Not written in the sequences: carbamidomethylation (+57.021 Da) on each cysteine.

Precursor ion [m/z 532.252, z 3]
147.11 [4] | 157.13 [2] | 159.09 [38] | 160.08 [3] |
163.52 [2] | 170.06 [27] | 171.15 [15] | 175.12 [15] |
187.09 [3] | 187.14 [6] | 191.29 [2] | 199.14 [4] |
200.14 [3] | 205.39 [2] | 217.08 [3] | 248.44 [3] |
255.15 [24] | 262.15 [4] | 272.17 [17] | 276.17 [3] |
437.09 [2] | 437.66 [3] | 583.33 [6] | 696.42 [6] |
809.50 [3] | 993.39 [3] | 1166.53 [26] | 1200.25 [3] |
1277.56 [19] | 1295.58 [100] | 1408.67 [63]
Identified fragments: 175.12: y1; 262.15: y2; 1166.53: y9; 1295.58: y10; 1408.67: y11; 1277.56: y10-H2O; 272.17: a2; 217.08: int ES; 159.09: imm(W)
Candidates, best first:
1. WLESSRDWCISR [fairly confident]
Modifications: only the fixed ones
Chemical formula: C69H103N21O21S
Theoretical neutral mass: 1593.7358 Da
Matched intensity: 69%
Bonds covered: 5 of 11
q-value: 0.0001
From protein: Valine--tRNA ligase (glp-4, Q9U1Q4)
Residues: 494-505
Species: Caenorhabditis elegans

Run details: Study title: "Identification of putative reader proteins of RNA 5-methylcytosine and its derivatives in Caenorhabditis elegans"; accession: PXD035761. Sample source (organism): Caenorhabditis elegans. Conditions of this sample: material: whole worm lysate, RNA bait pulldown; time: gravid adult; medium: NGM plates with E. coli HB101. The sample was digested using trypsin. The spectra were recorded on Q Exactive. Multiply charged fragments may be listed at their singly charged m/z, since the data were charge-deconvoluted.